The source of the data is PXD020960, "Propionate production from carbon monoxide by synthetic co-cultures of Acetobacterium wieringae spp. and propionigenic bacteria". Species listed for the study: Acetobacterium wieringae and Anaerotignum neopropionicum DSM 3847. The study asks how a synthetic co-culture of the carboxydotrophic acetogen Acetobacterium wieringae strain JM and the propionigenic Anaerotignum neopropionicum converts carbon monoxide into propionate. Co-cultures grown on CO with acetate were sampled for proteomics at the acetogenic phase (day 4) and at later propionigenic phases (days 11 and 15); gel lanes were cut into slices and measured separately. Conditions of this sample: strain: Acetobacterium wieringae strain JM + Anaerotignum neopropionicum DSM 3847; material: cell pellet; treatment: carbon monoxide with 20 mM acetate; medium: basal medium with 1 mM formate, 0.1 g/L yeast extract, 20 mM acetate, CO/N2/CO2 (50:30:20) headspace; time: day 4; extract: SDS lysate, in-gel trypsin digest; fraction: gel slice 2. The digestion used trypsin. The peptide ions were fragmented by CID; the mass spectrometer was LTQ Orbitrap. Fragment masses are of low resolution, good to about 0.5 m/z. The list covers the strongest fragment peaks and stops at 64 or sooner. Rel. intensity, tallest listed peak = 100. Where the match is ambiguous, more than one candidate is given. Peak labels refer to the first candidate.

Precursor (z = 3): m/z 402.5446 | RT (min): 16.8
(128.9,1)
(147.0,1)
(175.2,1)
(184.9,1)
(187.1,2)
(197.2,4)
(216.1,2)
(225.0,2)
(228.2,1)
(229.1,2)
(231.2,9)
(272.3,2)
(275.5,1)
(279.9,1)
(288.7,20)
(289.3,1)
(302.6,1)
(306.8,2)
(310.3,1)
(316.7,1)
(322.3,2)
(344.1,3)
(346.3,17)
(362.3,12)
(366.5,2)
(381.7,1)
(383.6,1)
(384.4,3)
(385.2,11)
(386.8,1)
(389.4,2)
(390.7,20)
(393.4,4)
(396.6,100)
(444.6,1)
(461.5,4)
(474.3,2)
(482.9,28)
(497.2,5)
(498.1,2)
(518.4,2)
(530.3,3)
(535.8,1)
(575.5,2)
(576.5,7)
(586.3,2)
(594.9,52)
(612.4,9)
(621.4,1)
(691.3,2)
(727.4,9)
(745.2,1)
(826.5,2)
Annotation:
362.3,y_3
461.5,y_4
576.5,y_5
288.7,y_5²⁺
346.3,y_6²⁺
482.9,y_8²⁺
322.3,y_8³⁺
384.4,b_3-H2O
385.2,b_3-NH3
497.2,b_4-H2O
612.4,b_5-H2O
727.4,b_6-H2O
231.2,y_4²⁺ or y_6³⁺
396.6,p-H2O³⁺
498.1,b_4-H2O isotope
Proposed peptide: QIC[+57.0215]LDDVSKK, confident
Precursor mass error: -0.2 ppm; Cleavages seen: 5 of 9